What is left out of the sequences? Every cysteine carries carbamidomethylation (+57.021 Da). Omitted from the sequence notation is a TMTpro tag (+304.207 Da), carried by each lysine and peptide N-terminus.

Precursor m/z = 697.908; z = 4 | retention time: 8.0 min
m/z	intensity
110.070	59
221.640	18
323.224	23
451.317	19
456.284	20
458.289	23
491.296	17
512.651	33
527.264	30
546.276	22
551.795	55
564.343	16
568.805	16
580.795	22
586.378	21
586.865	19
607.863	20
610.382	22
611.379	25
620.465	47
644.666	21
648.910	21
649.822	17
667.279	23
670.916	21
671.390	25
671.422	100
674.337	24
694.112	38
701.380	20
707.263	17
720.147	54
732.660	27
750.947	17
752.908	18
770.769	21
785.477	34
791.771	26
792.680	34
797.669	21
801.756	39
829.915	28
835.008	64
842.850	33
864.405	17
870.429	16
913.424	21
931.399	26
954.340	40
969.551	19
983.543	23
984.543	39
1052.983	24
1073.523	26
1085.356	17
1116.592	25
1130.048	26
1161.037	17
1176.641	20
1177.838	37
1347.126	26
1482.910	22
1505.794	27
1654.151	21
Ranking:
#1 KYVATLGVEVHPLVFHTNR - 0.90
Modifications: only the fixed ones
Formula: C117[13C]14H208N30[15N]4O32
Calculated monoisotopic mass: 2787.6045 Da
Bonds covered: 8 of 18
Neutral mass: 2787.603 Da
Order not fixed by the main ion series: K1-T5, V8-E9, P12-V14, H16-R19
Ions assigned:
imm. H	110.070
y(4)	527.264
y(9)-18^2	551.795
b(5)^2	586.378
b(7)^2	671.422
y(5)	674.337
y(13)^2	752.908
b(9)^2	785.477
b(10)^2	835.008
y(8)	983.543

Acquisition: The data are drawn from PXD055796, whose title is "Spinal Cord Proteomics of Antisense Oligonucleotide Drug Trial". Organism(s): Homo sapiens. Conditions of this sample: run type: fraction series; material: spinal cord tissue; extract: high-pH reversed-phase peptide fraction; fraction: 43. The peptides result from digestion with trypsin. The mass spectrometer used was Orbitrap Astral, with HCD as the fragmentation method.